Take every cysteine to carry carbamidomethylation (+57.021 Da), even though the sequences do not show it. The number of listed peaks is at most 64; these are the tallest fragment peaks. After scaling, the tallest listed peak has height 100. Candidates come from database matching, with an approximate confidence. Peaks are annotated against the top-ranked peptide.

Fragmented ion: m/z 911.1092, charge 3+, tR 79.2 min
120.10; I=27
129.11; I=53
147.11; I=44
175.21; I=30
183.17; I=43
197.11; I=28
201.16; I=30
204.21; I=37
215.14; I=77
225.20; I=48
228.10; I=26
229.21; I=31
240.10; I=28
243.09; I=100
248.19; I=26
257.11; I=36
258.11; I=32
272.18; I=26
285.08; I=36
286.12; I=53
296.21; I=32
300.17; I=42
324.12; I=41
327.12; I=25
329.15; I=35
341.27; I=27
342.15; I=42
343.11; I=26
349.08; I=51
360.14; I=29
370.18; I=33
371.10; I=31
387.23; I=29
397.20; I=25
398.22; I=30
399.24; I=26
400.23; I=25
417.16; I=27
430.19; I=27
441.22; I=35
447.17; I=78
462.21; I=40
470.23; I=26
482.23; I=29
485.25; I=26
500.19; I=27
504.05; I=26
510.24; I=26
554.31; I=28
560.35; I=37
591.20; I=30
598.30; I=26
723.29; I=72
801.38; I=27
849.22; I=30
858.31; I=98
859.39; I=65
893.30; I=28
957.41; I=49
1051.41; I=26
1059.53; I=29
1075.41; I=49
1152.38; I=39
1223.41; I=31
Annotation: 858.31: y8 or y16++ | 129.11: y1-H2O | 349.08: y3 | 957.41: y9 | 147.11: y1 | 462.21: y4 | 285.08: b4 | 296.21: y5++ | 591.20: y5 | 175.21: y3++ | 398.22: b5 | 801.38: y7 | 430.19: y8++ | 228.10: b3 | 598.30: b7
Proposed peptide: GGLGLAEDTSDAAISCQQVGPIELSDK, probability 90%
Molecular formula: C113H187N31O45S | Monoisotopic mass: 2730.3018 Da | Explained intensity: 25%

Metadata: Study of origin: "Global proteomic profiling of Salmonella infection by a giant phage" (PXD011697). The sample derives from Salmonella phage SPN3US. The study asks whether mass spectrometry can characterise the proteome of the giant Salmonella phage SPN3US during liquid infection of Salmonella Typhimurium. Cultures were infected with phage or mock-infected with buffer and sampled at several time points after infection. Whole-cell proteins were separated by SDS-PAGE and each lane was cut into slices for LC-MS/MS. Sample conditions: material: cells; medium: M9CA medium with glucose. The enzyme used for digestion was trypsin. Note that the instrument was Orbitrap Fusion Lumos. Fragment masses are of low resolution, good to about 0.5 m/z.